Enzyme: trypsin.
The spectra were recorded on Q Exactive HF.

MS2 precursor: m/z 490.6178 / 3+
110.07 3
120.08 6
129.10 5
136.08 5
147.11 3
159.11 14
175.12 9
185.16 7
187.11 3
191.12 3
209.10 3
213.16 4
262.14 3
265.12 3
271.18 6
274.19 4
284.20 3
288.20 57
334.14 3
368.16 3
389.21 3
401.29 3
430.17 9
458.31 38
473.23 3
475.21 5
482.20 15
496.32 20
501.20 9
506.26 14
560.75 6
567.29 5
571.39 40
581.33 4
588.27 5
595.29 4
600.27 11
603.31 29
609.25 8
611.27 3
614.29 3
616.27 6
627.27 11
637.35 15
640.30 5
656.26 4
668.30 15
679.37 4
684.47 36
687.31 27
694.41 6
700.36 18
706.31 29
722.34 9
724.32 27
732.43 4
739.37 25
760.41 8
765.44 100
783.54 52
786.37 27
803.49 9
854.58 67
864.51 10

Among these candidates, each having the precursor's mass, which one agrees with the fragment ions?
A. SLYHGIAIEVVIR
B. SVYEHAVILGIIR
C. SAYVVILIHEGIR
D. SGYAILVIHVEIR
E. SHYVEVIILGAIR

SVYEHAVILGIIR (B).

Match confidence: high
Ion assignments: {"110.07": "immonium H", "136.08": "immonium Y", "159.11": "a2", "175.12": "y1", "185.16": "internal VI-CO", "187.11": "b2", "209.10": "internal HA", "213.16": "internal VI", "271.18": "y2-NH3", "284.20": "internal AVI", "288.20": "y2", "401.29": "y3", "430.17": "internal YEH", "458.31": "y4", "496.32": "y9^2", "501.20": "internal YEHA", "571.39": "y5", "588.27": "a5", "616.27": "b5", "684.47": "y6", "687.31": "b6", "783.54": "y7", "786.37": "b7", "854.58": "y8"}